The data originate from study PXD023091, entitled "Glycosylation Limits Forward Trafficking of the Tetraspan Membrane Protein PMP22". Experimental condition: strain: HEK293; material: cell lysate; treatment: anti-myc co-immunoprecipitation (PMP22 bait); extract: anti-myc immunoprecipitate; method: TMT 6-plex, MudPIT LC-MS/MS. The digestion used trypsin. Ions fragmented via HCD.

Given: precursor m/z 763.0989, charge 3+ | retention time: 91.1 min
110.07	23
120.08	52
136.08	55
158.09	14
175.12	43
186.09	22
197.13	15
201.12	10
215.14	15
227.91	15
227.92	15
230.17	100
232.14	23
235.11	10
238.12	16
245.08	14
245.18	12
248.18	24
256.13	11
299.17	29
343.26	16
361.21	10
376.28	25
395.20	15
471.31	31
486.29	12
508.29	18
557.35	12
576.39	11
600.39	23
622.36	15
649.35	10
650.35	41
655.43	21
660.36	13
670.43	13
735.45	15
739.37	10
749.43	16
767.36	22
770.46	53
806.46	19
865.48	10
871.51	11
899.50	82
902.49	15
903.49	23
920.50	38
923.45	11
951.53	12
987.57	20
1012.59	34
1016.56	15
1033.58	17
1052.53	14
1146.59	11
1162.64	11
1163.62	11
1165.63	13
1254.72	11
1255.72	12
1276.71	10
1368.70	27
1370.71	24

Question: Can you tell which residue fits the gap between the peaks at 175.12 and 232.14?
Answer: The gap is 57.02, which matches glycine (G), residue mass 57.02.

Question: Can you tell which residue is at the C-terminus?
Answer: Arginine, written R.

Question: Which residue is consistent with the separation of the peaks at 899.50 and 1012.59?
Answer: Delta = 113.09; match: leucine or isoleucine (L/I) (residue mass 113.08).

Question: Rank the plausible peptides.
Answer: [TMT6plex]-LQIADELLEINGQILYGR
Match confidence: firm, 99%
Competing matches: none

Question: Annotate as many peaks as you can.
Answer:
230.17	cleaved tag
899.50	b6
136.08	imm. Y
770.46	b5
175.12	y1
920.50	y8
1012.59	b7
471.31	b2
299.17	int. GQI
232.14	y2
655.43	b4
806.46	y7
508.29	y4
1033.58	y9
749.43	y6
343.26	b1
1016.56	y9-NH3
395.20	y3
158.09	y1-NH3
1255.72	b9 isotope
871.51	a6
1254.72	b9

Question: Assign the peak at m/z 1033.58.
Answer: m/z 1033.58, ion y9, the last 9 residues (INGQILYGR), charge 1+.

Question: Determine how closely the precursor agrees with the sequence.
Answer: Calculation gives m/z 763.1002, hence an error of -1.6 ppm.